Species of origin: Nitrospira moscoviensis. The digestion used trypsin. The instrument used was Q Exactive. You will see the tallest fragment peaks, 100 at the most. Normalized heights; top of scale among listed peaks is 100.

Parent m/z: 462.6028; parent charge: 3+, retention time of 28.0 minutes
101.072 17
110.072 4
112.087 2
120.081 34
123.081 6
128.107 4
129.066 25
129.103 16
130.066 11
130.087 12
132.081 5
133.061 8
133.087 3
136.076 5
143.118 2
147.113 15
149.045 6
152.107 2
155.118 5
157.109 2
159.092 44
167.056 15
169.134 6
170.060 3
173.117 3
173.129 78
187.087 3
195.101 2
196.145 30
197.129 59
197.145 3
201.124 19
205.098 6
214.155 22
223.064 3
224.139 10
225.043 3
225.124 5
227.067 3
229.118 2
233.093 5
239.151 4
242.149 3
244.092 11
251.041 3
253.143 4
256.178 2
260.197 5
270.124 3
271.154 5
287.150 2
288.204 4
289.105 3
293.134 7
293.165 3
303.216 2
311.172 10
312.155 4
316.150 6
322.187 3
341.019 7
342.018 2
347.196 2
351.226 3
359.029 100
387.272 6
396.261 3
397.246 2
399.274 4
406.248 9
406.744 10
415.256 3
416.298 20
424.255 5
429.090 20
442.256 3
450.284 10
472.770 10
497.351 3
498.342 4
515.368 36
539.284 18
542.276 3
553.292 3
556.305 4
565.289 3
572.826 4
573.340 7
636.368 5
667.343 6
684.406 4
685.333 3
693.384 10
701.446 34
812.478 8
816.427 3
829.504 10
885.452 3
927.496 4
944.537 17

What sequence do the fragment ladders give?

Precursor: m/z 462.6028; charge: 3+; neutral mass: 1384.787 Da.

The y series goes from the C-terminus, and its starting value is water plus a proton (19.018):
y1 147.113: +128.095 = K
y2 260.197: +113.084 = L/I
y3 416.298: +156.101 = R
y4 515.368: +99.070 = V
y5 701.446: +186.078 = W
y6 829.504: +128.058 = Q
y7 944.537: +115.033 = D
From the end of the y ladder to the whole peptide (MH+): 441.26 = residues not identified by this step

Sequence with mass gaps: [gap 441.26]DQWVRLK. Each L may be isoleucine.

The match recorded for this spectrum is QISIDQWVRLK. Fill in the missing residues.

441.26 = QISI (calculated 441.259)
Whole peptide: calculated 1384.783 Da, measured 1384.787.

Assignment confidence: 99%
Interpreted peaks: immonium W = 159.092 | y4 = 515.368 | y5 = 701.446 | a2 = 214.155 | y3 = 416.298 | b5-H2O = 539.284 | y7 = 944.537 | a1 = 101.072 | y1-H2O = 129.103 | y1 = 147.113 | y1-NH3 = 130.087 | b3-H2O = 311.172 | y6 = 829.504 | b2-H2O = 224.139 | y7^2+ = 472.770 | y6-NH3^2+ = 406.744 | y6-NH3 = 812.478 | int(SID) = 316.150 | b6-H2O = 667.343 | b2-NH3 = 225.124 | y2 = 260.197 | b4-H2O = 424.255 | y4-NH3 = 498.342 | y9^2+ = 572.826 | b3-NH3 = 312.155 | y3-NH3 = 399.274 | y6^2+ = 415.256 | b2 = 242.149 | y5^2+ = 351.226 | int(WVR) = 442.256 | immonium R-NH3 = 112.087